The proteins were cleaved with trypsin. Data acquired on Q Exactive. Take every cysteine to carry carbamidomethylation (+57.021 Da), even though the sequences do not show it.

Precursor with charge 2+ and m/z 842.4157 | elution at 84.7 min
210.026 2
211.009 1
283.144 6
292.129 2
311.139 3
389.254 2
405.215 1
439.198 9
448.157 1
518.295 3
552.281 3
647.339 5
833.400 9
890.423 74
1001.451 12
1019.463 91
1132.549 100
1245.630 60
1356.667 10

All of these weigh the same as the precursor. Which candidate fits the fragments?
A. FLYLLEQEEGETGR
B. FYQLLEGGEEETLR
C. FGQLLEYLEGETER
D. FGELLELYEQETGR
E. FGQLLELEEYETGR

B

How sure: 0.99
Ions assigned: 389.25 is y_3, 518.30 is y_4, 647.34 is y_5, 833.40 is y_7, 890.42 is y_8, 1019.46 is y_9, 1132.55 is y_10, 1245.63 is y_11, 311.14 is b_2, 439.20 is b_3, 552.28 is b_4, 1001.45 is y_9-H2O, 1356.67 is y_12-NH3, 283.14 is a_2, 292.13 is int YQ, 405.22 is int YQL